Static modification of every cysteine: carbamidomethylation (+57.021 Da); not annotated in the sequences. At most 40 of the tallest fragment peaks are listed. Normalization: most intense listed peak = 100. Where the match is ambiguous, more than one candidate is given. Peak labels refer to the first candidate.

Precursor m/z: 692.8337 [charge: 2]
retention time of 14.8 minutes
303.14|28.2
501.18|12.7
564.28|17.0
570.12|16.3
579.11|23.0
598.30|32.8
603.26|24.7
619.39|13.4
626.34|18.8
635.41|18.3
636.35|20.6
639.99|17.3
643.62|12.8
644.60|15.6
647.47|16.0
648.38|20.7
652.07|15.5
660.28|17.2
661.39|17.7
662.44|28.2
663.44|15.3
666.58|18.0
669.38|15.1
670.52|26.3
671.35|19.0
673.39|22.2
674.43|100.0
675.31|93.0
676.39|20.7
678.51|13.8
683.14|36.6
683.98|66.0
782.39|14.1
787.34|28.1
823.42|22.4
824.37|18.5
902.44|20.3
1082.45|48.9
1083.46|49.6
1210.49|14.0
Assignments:
mz,ion
674.43,y6
683.98,precursor-H2O^2
1082.45,b9
598.30,b4
303.14,y2
787.34,y7
603.26,y5
902.44,y8
782.39,b6
1210.49,b10
Assignment: YYRDLAGNEQR
Probability: 99%
Lower-ranked matches: none
Modified residues: none; Calculated monoisotopic mass: 1383.6531 Da; Bonds covered: 6 of 10; Protein match: P2X purinoceptor 4 (P2rx4, Q9JJX6); Position in protein: 299-309; Residues whose order the peaks leave open: Y1-R3, G7-E9

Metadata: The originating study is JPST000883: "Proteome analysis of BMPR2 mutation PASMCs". The sample was taken from Mus musculus. Sample details: material: pulmonary artery smooth muscle cells; genotype: BMPR2 mutant, PERK conditional knockout; treatment: hypoxia. The protease here was trypsin. The instrument in this experiment was Orbitrap Fusion ETD. MS2 resolution: low (0.5 m/z tolerance).